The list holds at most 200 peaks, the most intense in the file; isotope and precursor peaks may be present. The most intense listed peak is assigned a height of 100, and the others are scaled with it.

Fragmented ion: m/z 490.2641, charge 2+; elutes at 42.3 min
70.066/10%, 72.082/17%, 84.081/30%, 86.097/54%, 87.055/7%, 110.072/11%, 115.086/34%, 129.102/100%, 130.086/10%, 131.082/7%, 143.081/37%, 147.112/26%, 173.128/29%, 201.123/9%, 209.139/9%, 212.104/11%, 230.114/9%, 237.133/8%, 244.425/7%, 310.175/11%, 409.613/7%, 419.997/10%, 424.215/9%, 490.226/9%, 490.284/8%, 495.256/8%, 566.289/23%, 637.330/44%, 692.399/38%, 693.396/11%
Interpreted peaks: y(1)+ +K (147.112) | y(2)+ +Y (310.175) | y(3)+ +N (424.215) | y(4)+ +A (495.256) | y(5)+ +A (566.289) | y(6)+ +A (637.330) | b(2)+ +AA (143.081) | b(3)+ +S (230.114) | y(1)-H2O+ (129.102) | y(1)-NH3+ (130.086) | b(3)-H2O+ (212.104) | a(2)+ (115.086) | internal-SL-CO (173.128) | internal-SL (201.123) | imm. K-NH3 (84.081) | imm. L/I (86.097) | imm. N (87.055)
Match: AASLAAANYK, probability 99%
Modifications: none
Calculated monoisotopic mass: 978.5134 Da
Precursor error: +0.2 ppm
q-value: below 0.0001
From protein: HIRAN domain-containing protein (CHLRE_03g184100v5, A0A2K3DXX7)
Protein positions: 148-157
Organism: Chlamydomonas reinhardtii
Neutral mass: 978.514 Da
Order not fixed by the main ion series: none

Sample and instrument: The sample originates from Chlamydomonas reinhardtii. Sample details: material: soluble secretome of mating gametes; extract: SDS-PAGE gel slice, tryptic digest. Proteolytic enzyme: trypsin. MS/MS acquired on Orbitrap Fusion.